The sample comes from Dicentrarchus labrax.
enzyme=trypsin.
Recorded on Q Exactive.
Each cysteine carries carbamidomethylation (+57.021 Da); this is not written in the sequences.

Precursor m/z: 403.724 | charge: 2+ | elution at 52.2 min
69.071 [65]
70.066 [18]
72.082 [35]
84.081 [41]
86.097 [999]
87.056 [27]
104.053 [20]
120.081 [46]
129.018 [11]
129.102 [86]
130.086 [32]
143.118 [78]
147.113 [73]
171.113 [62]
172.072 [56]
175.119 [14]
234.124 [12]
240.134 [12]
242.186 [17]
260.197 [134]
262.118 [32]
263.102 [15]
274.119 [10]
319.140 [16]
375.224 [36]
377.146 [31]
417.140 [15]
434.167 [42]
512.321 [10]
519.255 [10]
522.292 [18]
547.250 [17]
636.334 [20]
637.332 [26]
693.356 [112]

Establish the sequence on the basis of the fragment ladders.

The precursor has m/z 403.724 and charge 2+, which gives a neutral mass of 805.433 Da.

The y-ion series, read from the C-terminus, with a start of 19.018 (water plus a proton):
y1 147.113: +128.095 = K
y2 260.197: +113.084 = L/I
y3 375.224: +115.027 = D
y4 522.292: +147.068 = F
y5 636.334: +114.042 = N
y6 693.356: +57.022 = G
From: last y ion; to: whole peptide (MH+); difference: 113.08 = L/I

b series (read from the N-terminus; start 1.007, a proton):
b2 171.113: +170.106 = a gap that may be A + V, or G + L/I (this step gives no order)
b(n) 547.250: +376.137 = an unassigned stretch
Last b -> MH+ - H2O (whole peptide): 241.18 = a gap that may be K + L/I (this step gives no order)

The spectrum is assigned to IGNFDLK, calculated mass 805.433 Da. The ladders do not distinguish L from I.

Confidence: 99%
Annotation: y1 147.11, y2 260.20, y3 375.22, y4 522.29, y5 636.33, y6 693.36, b2 171.11, b5 547.25, y1-H2O 129.10, y1-NH3 130.09, y2-H2O 242.19, a2 143.12, a5 519.26, internal-GN 172.07, internal-NF-CO 234.12, internal-NF 262.12, internal-FD 263.10, internal-GNF 319.14, internal-NFD 377.15, internal-GNFD 434.17, Imm-K-NH3 84.08, Imm-L/I 86.10, Imm-N 87.06, Imm-F 120.08